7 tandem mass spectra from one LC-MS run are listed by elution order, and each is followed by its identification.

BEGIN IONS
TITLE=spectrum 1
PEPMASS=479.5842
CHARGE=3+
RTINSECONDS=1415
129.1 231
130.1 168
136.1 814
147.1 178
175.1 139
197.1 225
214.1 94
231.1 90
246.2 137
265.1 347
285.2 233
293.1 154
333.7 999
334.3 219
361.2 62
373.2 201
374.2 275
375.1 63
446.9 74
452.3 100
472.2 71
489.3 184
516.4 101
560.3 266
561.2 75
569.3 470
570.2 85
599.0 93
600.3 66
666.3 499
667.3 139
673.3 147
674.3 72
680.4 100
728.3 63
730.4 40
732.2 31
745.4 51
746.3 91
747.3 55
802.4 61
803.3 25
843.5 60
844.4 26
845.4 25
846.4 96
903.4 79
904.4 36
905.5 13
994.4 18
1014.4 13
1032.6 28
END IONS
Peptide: QLYETELADARK, 99%
Mods: none | Chemical formula: C62H101N17O22 | Measured neutral mass: 1435.731 Da
Fragment assignments: 136.1 is Imm-Y; 374.2 is y3; 560.3 is y5; 285.2 is y2-H2O; 129.1 is y1-H2O; 489.3 is y4; 147.1 is y1; 673.3 is y6; 452.3 is y8++; 214.1 is a2; 746.3 is b6-H2O; 903.4 is y8; 561.2 is y5 13C; 674.3 is y6 13C; 472.2 is y4-NH3; 375.1 is y3 13C; 802.4 is y7; 904.4 is y8 13C; 1032.6 is y9; 803.3 is y7 13C; 1014.4 is y9-H2O

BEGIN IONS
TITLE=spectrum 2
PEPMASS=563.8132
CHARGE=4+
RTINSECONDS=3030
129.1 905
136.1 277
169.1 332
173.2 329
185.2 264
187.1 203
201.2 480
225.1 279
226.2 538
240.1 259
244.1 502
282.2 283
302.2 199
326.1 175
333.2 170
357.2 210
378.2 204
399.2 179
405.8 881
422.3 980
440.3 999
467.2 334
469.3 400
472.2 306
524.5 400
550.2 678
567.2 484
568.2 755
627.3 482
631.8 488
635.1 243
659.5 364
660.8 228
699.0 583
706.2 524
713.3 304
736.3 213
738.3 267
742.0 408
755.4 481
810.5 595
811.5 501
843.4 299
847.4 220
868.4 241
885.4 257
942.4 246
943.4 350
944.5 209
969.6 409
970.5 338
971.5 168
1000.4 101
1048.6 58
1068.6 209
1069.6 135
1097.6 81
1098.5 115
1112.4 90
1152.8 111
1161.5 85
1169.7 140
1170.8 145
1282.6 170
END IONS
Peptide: HSIETPYGVVTVTIQGTPKPK, 99%
Mods: none | Chemical formula: C102H166N26O31 | Measured neutral mass: 2251.224 Da
Fragment assignments: 129.1 is y1-H2O; 568.2 is b5; 550.2 is b5-H2O; 226.2 is y2-H2O; 244.1 is y2; 627.3 is y6; 755.4 is y7; 969.6 is y9; 469.3 is y4; 467.2 is b4; 713.3 is y14++; 843.4 is y16++; 225.1 is b2; 136.1 is Imm-Y; 738.3 is y7-NH3; 885.4 is b8; 635.1 is y12++; 868.4 is y8; 357.2 is y10+++; 1068.6 is y10; 378.2 is y7++; 187.1 is y3++; 333.2 is b6++; 1169.7 is y11; 1069.6 is y10 13C; 1048.6 is y20-H2O++

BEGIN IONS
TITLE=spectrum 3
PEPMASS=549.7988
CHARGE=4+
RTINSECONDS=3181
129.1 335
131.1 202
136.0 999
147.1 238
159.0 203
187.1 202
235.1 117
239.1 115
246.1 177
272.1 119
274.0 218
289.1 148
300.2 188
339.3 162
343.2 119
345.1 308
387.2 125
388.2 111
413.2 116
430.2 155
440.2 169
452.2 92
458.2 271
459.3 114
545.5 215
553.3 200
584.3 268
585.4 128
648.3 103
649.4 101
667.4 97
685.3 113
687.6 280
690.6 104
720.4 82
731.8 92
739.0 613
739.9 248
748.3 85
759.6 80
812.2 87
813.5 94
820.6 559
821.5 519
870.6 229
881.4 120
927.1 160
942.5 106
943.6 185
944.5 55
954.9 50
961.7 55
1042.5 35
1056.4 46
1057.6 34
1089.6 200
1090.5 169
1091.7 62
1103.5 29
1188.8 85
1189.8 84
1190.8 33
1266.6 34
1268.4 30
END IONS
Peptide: ASGEIVYCGQVFEKTPLKVK, 99%
Mods: none | Chemical formula: C100H162N24O29S | Measured neutral mass: 2195.166 Da
Fragment assignments: 136.0 is Imm-Y; 739.0 is y13++; 820.6 is y14++; 129.1 is y1-H2O; 345.1 is b4; 687.6 is y12++; 458.2 is b5; 584.3 is y5; 147.1 is y1; 159.0 is b2; 131.1 is a2; 1089.6 is y9; 246.1 is y2; 1090.5 is y9 13C; 440.2 is b5-H2O; 430.2 is a5; 585.4 is y5 13C; 343.2 is y6++; 459.3 is b5 13C; 685.3 is y6; 942.5 is y8; 813.5 is y7; 1188.8 is y10; 720.4 is b7

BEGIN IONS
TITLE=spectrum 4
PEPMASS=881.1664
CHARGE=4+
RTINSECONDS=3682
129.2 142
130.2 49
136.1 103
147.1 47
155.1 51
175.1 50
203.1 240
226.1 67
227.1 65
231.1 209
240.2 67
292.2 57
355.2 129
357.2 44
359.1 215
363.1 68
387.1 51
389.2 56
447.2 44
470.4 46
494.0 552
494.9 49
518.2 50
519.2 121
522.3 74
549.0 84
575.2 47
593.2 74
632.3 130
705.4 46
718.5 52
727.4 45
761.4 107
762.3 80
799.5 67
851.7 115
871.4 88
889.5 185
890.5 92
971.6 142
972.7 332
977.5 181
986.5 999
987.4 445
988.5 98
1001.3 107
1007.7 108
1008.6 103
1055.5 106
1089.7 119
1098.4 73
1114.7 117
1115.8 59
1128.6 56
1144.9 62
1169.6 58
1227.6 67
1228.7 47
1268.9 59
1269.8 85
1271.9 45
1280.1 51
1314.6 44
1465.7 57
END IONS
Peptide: TEQYAPYQNSHGWKPEQYSLQPGAEISAWR, 90%
Mods: none | Chemical formula: C159H225N43O49 | Measured neutral mass: 3520.636 Da
Fragment assignments: 986.5 is y9; 494.0 is y9++; 987.4 is y9 13C; 203.1 is a2; 359.1 is b3; 231.1 is b2; 889.5 is y8; 977.5 is y25+++; 632.3 is y5; 519.2 is y4; 1114.7 is y10; 761.4 is y6; 1055.5 is y27+++; 136.1 is Imm-Y; 890.5 is y8 13C; 871.4 is y8-H2O; 522.3 is b4; 593.2 is b5; 1227.6 is y11; 1115.8 is y10 13C; 175.1 is y1; 575.2 is b5-H2O; 1228.7 is y11 13C; 1314.6 is y12

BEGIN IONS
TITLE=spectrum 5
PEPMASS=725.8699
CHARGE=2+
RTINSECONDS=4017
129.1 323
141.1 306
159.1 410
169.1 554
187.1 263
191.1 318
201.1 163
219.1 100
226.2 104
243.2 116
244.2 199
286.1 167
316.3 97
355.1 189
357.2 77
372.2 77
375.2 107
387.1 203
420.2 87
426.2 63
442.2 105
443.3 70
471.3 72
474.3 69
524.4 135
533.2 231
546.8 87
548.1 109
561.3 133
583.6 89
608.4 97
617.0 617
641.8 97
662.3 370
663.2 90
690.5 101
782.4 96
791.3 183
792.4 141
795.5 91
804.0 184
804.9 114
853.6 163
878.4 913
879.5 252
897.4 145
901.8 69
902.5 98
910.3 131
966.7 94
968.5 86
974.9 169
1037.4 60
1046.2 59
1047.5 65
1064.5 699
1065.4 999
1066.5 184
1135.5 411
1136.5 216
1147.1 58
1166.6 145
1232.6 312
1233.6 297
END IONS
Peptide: AFPAWSETSVLSR, 99%
Mods: none | Chemical formula: C66H99N17O20 | Measured neutral mass: 1449.725 Da
Fragment assignments: 878.4 is y8; 1064.5 is y9; 617.0 is y11++; 1135.5 is y10; 159.1 is Imm-W; 662.3 is y6; 191.1 is a2; 1232.6 is y11; 1233.6 is y11 13C; 879.5 is y8 13C; 533.2 is y9++; 1136.5 is y10 13C; 387.1 is b4; 791.3 is y7; 201.1 is b2-H2O; 561.3 is y5; 375.2 is y3; 690.5 is y12++; 219.1 is b2; 316.3 is b3; 663.2 is y6 13C; 357.2 is y3-H2O; 474.3 is y4; 1047.5 is y9-NH3

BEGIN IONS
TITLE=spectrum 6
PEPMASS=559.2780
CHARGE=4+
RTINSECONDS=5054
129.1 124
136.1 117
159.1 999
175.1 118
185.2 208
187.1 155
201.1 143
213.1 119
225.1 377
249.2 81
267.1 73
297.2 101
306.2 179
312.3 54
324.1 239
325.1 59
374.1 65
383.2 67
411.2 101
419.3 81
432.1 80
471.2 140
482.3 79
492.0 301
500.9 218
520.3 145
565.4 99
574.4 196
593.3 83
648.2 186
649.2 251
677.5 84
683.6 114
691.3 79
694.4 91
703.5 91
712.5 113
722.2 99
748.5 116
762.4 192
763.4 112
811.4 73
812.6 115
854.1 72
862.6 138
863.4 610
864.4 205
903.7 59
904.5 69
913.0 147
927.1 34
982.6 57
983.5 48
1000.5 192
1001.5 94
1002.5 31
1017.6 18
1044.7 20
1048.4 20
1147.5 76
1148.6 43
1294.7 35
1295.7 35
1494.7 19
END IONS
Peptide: SVSHVTEAEFFHTIETLMR, 99%
Mods: none | Chemical formula: C99H152N26O31S | Measured neutral mass: 2233.083 Da
Fragment assignments: 159.1 is a2; 863.4 is y7; 492.0 is b13+++; 649.2 is y5; 500.9 is y8++; 864.4 is y7 13C; 574.4 is y9++; 762.4 is y6; 1000.5 is y8; 648.2 is y10++; 306.2 is y2 or b6++; 187.1 is b2; 520.3 is y4; 175.1 is y1; 812.6 is y13++; 683.6 is y17+++; 712.5 is y11++; 763.4 is y6 13C; 411.2 is b4; 565.4 is y9-H2O++; 1001.5 is y8 13C; 703.5 is y11-H2O++; 677.5 is b12-H2O++ or y17-H2O+++; 593.3 is b6-H2O; 419.3 is y3; 482.3 is a5; 1147.5 is y9; 811.4 is b8; 854.1 is y14-H2O++; 903.7 is y15-H2O++; 982.6 is y8-H2O; 1148.6 is y9 13C; 1294.7 is y10; 1295.7 is y10 13C; 1494.7 is y12

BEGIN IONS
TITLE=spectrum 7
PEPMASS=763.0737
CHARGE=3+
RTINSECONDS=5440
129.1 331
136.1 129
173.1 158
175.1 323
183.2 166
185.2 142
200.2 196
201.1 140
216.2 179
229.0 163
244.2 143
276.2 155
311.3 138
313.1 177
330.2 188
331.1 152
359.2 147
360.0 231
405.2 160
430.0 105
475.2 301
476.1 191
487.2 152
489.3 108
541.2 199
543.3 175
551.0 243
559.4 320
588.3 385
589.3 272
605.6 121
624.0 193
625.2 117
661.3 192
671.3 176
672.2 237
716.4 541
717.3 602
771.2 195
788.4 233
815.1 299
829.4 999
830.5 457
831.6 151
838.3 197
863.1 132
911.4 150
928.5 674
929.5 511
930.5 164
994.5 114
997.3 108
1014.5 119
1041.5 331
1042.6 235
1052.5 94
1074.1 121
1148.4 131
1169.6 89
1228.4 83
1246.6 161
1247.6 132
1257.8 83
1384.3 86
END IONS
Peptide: QVFNSIVENSQLVLQIDNAR, 99%
Mods: none | Chemical formula: C99H163N29O33 | Measured neutral mass: 2286.199 Da
Fragment assignments: 829.4 is y7; 928.5 is y8; 716.4 is y6; 929.5 is y8 13C; 830.5 is y7 13C; 588.3 is y5; 1041.5 is y9; 175.1 is y1; 475.2 is y4; 1042.6 is y9 13C; 788.4 is b7; 360.0 is y3; 200.2 is a2; 624.0 is b11++; 661.3 is a6; 671.3 is b6-H2O or b12-H2O++; 229.0 is y2-NH3; 1246.6 is b11; 1247.6 is b11 13C; 489.3 is b4; 1169.6 is y10

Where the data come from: The sample originates from Xenopus laevis. Conditions of this sample: material: egg extract; extract: biotinylated H3.3 N-terminal tail peptide pull-down, streptavidin beads. Cleavage enzyme: trypsin. Spectra were acquired by HCD fragmentation; the instrument was Orbitrap Fusion. Low-resolution MS/MS; allow 0.5 m/z on fragment masses.